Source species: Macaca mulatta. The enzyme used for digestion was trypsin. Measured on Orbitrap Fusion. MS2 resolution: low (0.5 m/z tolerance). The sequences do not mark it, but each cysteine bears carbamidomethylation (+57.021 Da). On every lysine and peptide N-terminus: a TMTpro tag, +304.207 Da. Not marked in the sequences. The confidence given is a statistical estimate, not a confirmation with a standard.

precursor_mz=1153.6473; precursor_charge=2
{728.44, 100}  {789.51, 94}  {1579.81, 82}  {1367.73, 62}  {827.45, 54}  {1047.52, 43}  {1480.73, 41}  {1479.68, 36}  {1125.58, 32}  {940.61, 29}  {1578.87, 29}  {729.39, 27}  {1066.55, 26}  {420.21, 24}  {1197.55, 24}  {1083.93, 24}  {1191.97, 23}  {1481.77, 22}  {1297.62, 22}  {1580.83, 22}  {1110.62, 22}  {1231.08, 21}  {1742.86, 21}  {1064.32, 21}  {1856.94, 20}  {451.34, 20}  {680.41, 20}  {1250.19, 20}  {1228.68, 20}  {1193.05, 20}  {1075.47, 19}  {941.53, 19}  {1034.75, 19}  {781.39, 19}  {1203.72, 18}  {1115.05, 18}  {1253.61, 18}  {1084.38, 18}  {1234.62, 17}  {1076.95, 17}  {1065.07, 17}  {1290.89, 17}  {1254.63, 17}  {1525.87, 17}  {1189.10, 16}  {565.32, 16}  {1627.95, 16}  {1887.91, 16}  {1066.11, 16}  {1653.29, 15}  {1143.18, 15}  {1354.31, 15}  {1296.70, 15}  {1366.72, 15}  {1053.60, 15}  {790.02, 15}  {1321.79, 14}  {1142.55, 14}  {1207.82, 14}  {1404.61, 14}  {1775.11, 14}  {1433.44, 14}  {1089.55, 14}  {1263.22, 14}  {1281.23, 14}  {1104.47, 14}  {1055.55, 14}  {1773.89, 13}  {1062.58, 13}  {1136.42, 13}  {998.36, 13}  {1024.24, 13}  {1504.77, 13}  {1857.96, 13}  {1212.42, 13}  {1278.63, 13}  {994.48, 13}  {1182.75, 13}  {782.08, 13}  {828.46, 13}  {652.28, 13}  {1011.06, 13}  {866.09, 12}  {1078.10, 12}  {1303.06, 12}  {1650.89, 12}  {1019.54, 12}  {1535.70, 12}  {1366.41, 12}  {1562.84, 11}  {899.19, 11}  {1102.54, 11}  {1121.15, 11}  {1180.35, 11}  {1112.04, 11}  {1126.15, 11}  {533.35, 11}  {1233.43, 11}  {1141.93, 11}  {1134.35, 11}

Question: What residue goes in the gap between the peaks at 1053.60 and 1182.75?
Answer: The difference is 129.15, which corresponds to glutamate (E), residue mass 129.04.

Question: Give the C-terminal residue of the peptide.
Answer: The residue is lysine (K).

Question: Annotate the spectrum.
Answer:
420.21 → b1
451.34 → y1
533.35 → b2
565.32 → y2
680.41 → b3
728.44 → y3
729.39 → y3 13C
781.39 → b4
827.45 → y4
828.46 → y4 13C
940.61 → y5
941.53 → y5 13C
1053.60 → y6
1182.75 → y7
1253.61 → b8
1254.63 → b8 13C
1296.70 → y8
1366.72 → b9
1479.68 → b10
1525.87 → y10
1578.87 → b11
1773.89 → y12

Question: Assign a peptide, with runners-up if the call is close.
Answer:
#1 DIFTTQNELLVYNK [high]